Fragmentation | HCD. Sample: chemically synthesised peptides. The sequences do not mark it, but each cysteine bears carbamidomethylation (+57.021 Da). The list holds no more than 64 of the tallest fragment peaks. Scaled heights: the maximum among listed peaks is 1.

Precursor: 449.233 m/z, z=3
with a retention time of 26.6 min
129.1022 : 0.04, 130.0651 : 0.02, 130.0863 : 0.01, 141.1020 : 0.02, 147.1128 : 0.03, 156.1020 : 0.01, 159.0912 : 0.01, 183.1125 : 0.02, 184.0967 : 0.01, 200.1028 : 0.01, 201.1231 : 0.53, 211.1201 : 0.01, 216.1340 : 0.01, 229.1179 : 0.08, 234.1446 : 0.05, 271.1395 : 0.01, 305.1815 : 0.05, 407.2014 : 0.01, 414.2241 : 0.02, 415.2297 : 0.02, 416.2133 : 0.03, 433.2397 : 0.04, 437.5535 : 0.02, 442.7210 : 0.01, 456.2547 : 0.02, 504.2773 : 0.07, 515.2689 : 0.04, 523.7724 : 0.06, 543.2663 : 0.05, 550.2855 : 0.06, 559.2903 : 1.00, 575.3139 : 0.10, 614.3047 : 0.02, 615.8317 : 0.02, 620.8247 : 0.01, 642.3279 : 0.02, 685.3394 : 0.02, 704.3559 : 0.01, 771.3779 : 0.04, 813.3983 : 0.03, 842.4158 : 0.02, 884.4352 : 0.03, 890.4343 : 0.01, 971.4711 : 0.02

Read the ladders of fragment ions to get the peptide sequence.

Precursor: m/z 449.233; charge: 3+; neutral mass: 1344.677 Da.

The y ions, taken from the C-terminus, build up from water plus a proton (19.018):
y1 147.1128: +128.0950 = K
y2 234.1446: +87.0318 = S
y3 305.1815: +71.0369 = A
y4 433.2397: +128.0582 = Q
y5 504.2773: +71.0376 = A
y6 575.3139: +71.0366 = A
y7 704.3559: +129.0420 = E
y8 890.4343: +186.0784 = W
From: last y ion; to: whole peptide (MH+); difference: 455.25 = an unread stretch

The b ions, taken from the N-terminus, build up from a proton (1.007):
b2 229.1179: +228.1106 = perhaps D + L/I, or E + V, or M + P (order unknown)
b4 456.2547: +227.1368 = perhaps A + R, or L/I + N, or Q + V (order unknown)
b6 771.3779: +315.1232 = perhaps E + W (order unknown)
b7 842.4158: +71.0379 = A

So far the sequence reads [228.1106][227.1368]WEAAQASK, with masses in place of the unread parts.

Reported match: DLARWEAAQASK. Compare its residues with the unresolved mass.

228.1106 Da is DL, whose residues add up to 228.111.
227.1368 Da is AR, whose residues add up to 227.138.
The peptide's calculated mass is 1344.679 Da.

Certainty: 0.99
Marked peaks: 147.11 -> y1+ | 234.14 -> y2+ | 305.18 -> y3+ | 433.24 -> y4+ | 504.28 -> y5+ | 575.31 -> y6+ | 704.36 -> y7+ | 890.43 -> y8+ | 523.77 -> y9++ | 559.29 -> y10++ | 615.83 -> y11++ | 229.12 -> b2+ | 456.25 -> b4+ | 771.38 -> b6+ | 842.42 -> b7+ | 129.10 -> y1-H2O+ | 130.09 -> y1-NH3+ | 216.13 -> y2-H2O+ | 415.23 -> y4-H2O+ | 416.21 -> y4-NH3+ | 550.29 -> y10-H2O++ | 201.12 -> a2+ | 200.10 -> internal AQ | 271.14 -> internal AAQ | 414.22 -> internal ARW | 543.27 -> internal ARWE | 159.09 -> immonium W